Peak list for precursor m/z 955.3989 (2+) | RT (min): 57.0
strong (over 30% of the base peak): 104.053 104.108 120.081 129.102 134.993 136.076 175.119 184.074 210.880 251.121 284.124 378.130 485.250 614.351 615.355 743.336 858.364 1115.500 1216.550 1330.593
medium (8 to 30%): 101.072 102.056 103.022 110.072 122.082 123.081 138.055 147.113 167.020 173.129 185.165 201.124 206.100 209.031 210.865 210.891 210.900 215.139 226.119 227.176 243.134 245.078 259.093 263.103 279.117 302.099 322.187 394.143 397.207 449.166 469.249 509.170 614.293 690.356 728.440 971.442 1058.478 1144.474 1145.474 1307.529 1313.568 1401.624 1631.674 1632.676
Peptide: MFDDANTGSLDEEYFR - 99%
Chemical formula: C82H116N20O31S; Bond coverage: 14 of 15; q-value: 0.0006; Observed mass: 1908.783 Da
Identified fragments:
m/z 102.06: Imm-E
m/z 104.05: Imm-M
m/z 120.08: Imm-F
m/z 136.08: Imm-Y
m/z 173.13: SL-CO internal
m/z 175.12: y1
m/z 201.12: SL internal
m/z 245.08: DE internal
m/z 251.12: a2
m/z 259.09: EE internal
m/z 263.10: FD internal
m/z 279.12: b2
m/z 302.10: DDA internal
m/z 322.19: y2
m/z 378.13: FDD internal
m/z 394.14: b3
m/z 449.17: FDDA internal
m/z 485.25: y3
m/z 509.17: b4
m/z 614.29: y4
m/z 743.34: y5
m/z 858.36: y6
m/z 971.44: y7
m/z 1058.48: y8
m/z 1115.50: y9
m/z 1216.55: y10
m/z 1313.57: y11-NH3
m/z 1330.59: y11
m/z 1401.62: y12
m/z 1631.67: y14
m/z 1632.68: y14+i

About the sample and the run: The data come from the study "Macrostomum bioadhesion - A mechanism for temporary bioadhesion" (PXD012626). The sample comes from Macrostomum lignano. Footprint, tail tissue or PNA pull-down proteins reduced (DTT), alkylated (iodoacetamide), digested with trypsin, chymotrypsin, V8, LysC or LysN, ZipTip C18 cleanup; nano-HPLC C18 column coupled to Q Exactive. Protease for the digest: trypsin. Spectra were recorded on Q Exactive using HCD fragmentation.